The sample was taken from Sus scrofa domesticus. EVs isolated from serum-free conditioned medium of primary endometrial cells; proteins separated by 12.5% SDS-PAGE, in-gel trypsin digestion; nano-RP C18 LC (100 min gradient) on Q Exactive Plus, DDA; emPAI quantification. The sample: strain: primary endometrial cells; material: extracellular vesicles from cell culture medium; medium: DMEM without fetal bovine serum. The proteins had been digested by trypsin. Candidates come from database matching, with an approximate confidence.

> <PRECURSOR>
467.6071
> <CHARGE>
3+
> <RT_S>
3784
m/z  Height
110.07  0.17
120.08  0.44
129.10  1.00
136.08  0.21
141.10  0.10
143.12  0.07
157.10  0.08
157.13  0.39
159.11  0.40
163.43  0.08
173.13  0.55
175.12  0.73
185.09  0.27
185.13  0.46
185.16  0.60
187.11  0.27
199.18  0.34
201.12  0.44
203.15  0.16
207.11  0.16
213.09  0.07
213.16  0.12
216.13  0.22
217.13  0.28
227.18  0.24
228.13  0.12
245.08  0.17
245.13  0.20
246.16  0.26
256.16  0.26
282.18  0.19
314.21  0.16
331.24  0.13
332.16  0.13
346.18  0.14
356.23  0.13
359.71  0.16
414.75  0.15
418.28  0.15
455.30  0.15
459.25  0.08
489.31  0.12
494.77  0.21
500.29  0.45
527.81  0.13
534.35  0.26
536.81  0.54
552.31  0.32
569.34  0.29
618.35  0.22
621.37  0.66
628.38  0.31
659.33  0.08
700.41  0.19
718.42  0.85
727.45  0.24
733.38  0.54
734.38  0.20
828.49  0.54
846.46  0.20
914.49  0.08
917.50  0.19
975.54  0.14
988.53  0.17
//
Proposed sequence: VSILAAIDEASK[Propionyl]K
Confidence: 75%
Neutral mass: 1399.799 Da
Assigned peaks: y1-H2O = 129.10, a2 = 159.11, b2 = 187.11, y3-NH3^2 = 201.12, b3-H2O = 282.18, y2-NH3 = 314.21, y3 = 418.28, y8^2 = 459.25, y4 = 489.31, y9^2 = 494.77, y5 = 618.35, y6 = 733.38, y7 = 846.46, y8 = 917.50, y9 = 988.53